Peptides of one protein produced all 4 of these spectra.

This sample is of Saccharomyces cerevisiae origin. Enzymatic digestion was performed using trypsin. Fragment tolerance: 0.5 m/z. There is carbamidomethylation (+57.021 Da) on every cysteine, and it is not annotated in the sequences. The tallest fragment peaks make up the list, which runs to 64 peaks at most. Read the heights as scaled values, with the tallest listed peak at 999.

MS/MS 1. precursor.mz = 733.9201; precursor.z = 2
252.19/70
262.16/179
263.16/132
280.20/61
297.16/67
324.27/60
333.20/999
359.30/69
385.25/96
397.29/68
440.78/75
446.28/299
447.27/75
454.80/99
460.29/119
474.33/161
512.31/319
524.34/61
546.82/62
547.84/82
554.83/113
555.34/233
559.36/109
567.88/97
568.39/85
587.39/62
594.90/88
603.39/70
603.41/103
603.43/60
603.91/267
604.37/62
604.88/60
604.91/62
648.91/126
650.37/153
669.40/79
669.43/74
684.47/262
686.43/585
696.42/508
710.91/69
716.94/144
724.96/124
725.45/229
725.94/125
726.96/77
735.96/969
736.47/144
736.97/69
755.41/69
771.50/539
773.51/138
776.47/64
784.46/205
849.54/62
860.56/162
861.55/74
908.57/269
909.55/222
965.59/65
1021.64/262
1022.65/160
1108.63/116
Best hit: NFAIIHSPIDVLK (firm)
Explained peaks: 359.30 = y3, 474.33 = y4, 587.39 = y5, 684.47 = y6, 771.50 = y7, 908.57 = y8, 454.80 = y8^2, 1021.64 = y9, 567.88 = y10^2, 603.41 = y11^2, 262.16 = b2, 333.20 = b3, 446.28 = b4, 559.36 = b5, 696.42 = b6, 440.78 = b8^2, 1108.63 = b10, 554.83 = b10^2, 755.41 = a7, 965.59 = a9, 724.96 = p-H2O^2, 447.27 = b4 isotope, 1022.65 = y9 isotope

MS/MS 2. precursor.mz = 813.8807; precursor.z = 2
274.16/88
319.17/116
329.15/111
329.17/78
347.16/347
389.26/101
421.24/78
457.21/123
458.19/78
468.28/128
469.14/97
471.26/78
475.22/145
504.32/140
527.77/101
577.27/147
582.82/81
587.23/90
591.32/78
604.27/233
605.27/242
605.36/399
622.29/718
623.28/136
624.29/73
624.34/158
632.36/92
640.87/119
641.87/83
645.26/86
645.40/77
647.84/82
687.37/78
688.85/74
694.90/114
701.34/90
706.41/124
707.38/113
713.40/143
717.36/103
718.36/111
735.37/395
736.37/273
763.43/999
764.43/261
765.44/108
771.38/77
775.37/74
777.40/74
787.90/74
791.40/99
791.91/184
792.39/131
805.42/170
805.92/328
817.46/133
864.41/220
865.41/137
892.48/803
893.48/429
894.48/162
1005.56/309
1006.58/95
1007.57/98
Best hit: DSGSQFLEGTTDITR (firm)
Explained peaks: 389.26 = y3, 504.32 = y4, 605.36 = y5, 706.41 = y6, 763.43 = y7, 892.48 = y8, 1005.56 = y9, 640.87 = y11^2, 347.16 = b4, 475.22 = b5, 622.29 = b6, 735.37 = b7, 864.41 = b8, 329.15 = b4-H2O, 457.21 = b5-H2O, 604.27 = b6-H2O, 717.36 = b7-H2O, 718.36 = b7-NH3, 319.17 = a4, 623.28 = b6 isotope, 764.43 = y7 isotope, 865.41 = b8 isotope, 893.48 = y8 isotope, 1006.58 = y9 isotope

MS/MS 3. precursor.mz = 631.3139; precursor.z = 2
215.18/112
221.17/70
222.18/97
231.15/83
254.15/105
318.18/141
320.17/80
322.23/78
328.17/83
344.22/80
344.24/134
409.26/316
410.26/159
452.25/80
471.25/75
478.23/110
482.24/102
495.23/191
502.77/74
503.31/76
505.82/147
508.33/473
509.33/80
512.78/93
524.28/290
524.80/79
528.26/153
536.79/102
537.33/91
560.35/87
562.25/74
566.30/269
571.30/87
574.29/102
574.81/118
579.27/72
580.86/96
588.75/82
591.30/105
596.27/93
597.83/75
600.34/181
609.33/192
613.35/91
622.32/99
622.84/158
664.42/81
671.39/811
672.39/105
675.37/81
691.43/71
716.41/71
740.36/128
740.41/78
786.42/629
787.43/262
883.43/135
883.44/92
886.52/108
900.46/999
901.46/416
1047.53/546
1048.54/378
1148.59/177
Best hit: ITFNDYVSFR (firm)
Explained peaks: 322.23 = y2, 409.26 = y3, 508.33 = y4, 671.39 = y5, 786.42 = y6, 900.46 = y7, 1047.53 = y8, 524.28 = y8^2, 1148.59 = y9, 574.81 = y9^2, 215.18 = b2, 591.30 = b5, 883.43 = y7-NH3, 344.24 = b3-H2O, 574.29 = b5-NH3, 622.32 = p-H2O^2, 509.33 = y4 isotope, 672.39 = y5 isotope, 787.43 = y6 isotope, 901.46 = y7 isotope, 1048.54 = y8 isotope

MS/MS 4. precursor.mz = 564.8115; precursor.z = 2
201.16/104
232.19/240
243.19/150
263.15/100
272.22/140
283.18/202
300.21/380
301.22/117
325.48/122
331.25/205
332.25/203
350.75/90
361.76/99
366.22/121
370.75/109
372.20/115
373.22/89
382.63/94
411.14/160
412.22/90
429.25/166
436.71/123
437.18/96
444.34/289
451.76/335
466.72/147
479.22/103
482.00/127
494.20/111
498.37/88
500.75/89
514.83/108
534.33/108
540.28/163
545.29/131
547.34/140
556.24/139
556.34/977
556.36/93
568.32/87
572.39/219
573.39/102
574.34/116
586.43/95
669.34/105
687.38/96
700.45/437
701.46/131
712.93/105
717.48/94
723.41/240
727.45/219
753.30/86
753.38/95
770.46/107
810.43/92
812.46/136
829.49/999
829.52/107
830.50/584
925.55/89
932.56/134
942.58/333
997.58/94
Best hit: WLEQQLVGR (firm)
Explained peaks: 232.19 = y2, 331.25 = y3, 444.34 = y4, 572.39 = y5, 700.45 = y6, 350.75 = y6^2, 829.49 = y7, 942.58 = y8, 300.21 = b2, 429.25 = b3, 812.46 = y7-NH3, 925.55 = y8-NH3, 411.14 = b3-H2O, 540.28 = b4-NH3, 272.22 = a2, 573.39 = y5 isotope, 701.46 = y6 isotope

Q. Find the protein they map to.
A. Putative Xaa-Pro aminopeptidase FRA1 (FRA1, Q07825).

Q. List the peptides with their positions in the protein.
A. ITFNDYVSFR (239-248), NFAIIHSPIDVLK (441-453), WLEQQLVGR (481-489), DSGSQFLEGTTDITR (551-565).

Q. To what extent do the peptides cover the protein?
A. 47 out of 749 residues (6%).